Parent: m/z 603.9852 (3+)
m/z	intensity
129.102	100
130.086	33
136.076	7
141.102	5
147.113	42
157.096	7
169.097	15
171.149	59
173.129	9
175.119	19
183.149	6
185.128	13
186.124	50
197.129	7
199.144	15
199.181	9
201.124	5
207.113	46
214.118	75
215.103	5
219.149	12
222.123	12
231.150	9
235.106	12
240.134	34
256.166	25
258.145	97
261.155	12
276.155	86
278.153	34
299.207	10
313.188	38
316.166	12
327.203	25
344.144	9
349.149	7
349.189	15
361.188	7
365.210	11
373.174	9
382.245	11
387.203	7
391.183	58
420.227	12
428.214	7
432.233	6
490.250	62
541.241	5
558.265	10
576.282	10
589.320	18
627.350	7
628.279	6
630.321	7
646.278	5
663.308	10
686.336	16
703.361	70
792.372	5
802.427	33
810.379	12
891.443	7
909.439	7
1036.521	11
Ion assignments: 129.102 (y1-H2O+), 130.086 (y1-NH3+), 147.113 (y1+), 171.149 (a2+), 186.124 (internal VN-CO), 199.144 (b2+), 207.113 (internal FS-CO), 214.118 (internal VN), 215.103 (internal VD), 235.106 (internal FS), 258.145 (y2-H2O+), 276.155 (y2+), 313.188 (internal VNV), 344.144 (internal VDE), 361.188 (internal FVN), 373.174 (y3-H2O+), 391.183 (y3+), 428.214 (internal NVVD), 490.250 (y4+), 589.320 (y5+), 627.350 (b6+), 686.336 (y6-NH3+), 703.361 (y6+), 802.427 (y7+), 1036.521 (y9+)
Putative peptide: VVKENGFSFVNVVDEK - secure
Molecular formula: C82H128N20O26
Intensity explained: 69%
Bonds covered: 10 of 15
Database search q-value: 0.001
From protein: Isoleucine--tRNA ligase (ileS, A0A0B6AVD3)
Position in protein: 327-342
Protein's organism: Priestia megaterium
Neutral mass: 1808.934 Da
Order not fixed by the main ion series: K3-G6, S8-F9

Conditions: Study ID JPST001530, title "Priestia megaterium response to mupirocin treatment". The sample was obtained from Priestia megaterium NBRC 15308 = ATCC 14581. The sample: strain: NBRC 15308 (ATCC 14581). Enzyme: trypsin. Which instrument? Q Exactive.